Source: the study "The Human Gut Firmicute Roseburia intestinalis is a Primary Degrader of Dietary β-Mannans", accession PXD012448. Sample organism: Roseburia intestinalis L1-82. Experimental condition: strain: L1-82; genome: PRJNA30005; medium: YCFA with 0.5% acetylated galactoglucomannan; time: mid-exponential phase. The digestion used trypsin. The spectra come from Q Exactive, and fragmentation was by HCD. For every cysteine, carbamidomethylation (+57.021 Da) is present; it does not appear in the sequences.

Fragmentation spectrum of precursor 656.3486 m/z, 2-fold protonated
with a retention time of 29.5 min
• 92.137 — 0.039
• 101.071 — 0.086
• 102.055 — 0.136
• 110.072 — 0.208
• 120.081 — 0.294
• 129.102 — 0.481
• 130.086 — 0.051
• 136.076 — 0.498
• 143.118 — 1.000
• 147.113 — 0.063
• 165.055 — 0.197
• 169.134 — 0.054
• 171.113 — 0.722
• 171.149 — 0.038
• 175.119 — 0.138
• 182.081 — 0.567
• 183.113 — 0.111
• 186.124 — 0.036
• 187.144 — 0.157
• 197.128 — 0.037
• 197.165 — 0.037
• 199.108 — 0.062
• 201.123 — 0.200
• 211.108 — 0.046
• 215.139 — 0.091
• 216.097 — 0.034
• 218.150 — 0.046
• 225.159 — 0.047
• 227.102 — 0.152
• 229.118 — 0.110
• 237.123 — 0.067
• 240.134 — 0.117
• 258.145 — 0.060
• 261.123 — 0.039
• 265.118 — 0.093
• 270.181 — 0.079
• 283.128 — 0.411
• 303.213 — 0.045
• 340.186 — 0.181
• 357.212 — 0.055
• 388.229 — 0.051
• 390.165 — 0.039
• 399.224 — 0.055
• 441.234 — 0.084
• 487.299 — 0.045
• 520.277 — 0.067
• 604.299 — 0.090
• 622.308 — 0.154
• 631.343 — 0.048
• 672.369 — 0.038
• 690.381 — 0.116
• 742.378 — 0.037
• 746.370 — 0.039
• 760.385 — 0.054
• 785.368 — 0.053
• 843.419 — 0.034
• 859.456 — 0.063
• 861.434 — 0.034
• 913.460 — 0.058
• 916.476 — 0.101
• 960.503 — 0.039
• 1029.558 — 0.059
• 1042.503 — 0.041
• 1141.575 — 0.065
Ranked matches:
1. AVVEKYPELTY: 99%
Modifications: none
Monoisotopic mass: 1310.6758 Da
Explained intensity: 70%
Backbone bonds with an ion: 8 of 10
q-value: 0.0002
Precursor neutral mass: 1310.683 Da
Residues whose order the peaks leave open: A1-V2, P7-E8
Matched peaks:
182.081 y1
283.128 y2
622.308 y5
785.368 y6
913.460 y7
1042.503 y8
1141.575 y9
171.113 b2
270.181 b3
399.224 b4
690.381 b6
916.476 b8
1029.558 b9
265.118 y2-H2O
604.299 y5-H2O
672.369 b6-H2O
143.118 a2
187.144 int(LT-CO)
197.128 int(LT-H2O)
199.108 int(PE-CO)
201.123 int(VE-CO)
211.108 int(VE-H2O)
215.139 int(LT)
227.102 int(PE)
229.118 int(VE)
240.134 int(EK-H2O)
258.145 int(EK)
261.123 int(YP)
340.186 int(PEL)
357.212 int(VEK)
390.165 int(YPE)
441.234 int(PELT)
520.277 int(VEKY)
102.055 Imm-E
136.076 Imm-Y